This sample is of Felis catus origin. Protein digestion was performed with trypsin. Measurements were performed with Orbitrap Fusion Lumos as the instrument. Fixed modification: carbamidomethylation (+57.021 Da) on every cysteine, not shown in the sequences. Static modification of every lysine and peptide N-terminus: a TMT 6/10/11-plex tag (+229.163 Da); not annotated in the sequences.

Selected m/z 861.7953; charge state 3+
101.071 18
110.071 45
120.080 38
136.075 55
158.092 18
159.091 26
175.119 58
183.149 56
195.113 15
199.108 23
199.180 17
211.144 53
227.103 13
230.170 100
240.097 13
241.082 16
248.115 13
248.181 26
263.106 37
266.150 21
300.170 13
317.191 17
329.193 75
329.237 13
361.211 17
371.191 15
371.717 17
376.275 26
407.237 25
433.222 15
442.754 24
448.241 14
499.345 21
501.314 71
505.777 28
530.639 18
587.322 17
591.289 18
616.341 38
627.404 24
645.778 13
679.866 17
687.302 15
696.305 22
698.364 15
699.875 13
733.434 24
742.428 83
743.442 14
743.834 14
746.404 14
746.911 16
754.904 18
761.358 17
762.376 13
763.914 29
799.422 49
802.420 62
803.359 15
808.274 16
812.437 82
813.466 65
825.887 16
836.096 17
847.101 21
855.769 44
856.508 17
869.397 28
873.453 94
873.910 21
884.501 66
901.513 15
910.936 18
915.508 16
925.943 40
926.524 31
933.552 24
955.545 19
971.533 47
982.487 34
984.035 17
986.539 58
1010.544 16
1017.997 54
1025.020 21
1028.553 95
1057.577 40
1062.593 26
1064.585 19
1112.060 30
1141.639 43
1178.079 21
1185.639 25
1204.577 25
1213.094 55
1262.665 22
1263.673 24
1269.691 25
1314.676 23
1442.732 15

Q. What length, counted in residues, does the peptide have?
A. Peptide length = 23 residues.

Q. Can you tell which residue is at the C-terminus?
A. R = arginine.

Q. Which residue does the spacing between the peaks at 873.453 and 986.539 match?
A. Gap: 113.086 | Match: leucine or isoleucine (L/I) | Residue mass: 113.084

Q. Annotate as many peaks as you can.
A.
175.119	y1 +R
317.191	y3 +AA
501.314	y5 +AL
616.341	y6 +D
802.420	y7 +W
873.453	y8 +A
986.539	y9 +L
1057.577	y10 +A
1185.639	y11 +Q
1314.676	y12 +E
1442.732	y13 +Q
329.237	b1 +V
499.345	b3 +GL
627.404	b4 +Q
742.428	b5 +D
813.466	b6 +A
884.501	b7 +A
971.533	b8 +S
1028.553	b9 +G
1141.639	b10 +L
1269.691	b11 +Q
158.092	y1-17
1010.544	b9-18
856.508	a7
371.191	int. LQE
101.071	Imm-Q
159.091	Imm-W
230.170	cleaved tag

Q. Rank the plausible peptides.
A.
#1 VGLQDAASGLQEQALAWDALAAR (firm)

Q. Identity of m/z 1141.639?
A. mz=1141.639; ion=b10; description=the first 10 residues (VGLQDAASGL), charge 1+

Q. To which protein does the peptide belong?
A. Multimerin 2 (MMRN2, A0ABI7WMI4), residues 624 to 646.

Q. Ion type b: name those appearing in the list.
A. b1, b3, b4, b5, b6, b7, b8, b9, b10 and b11.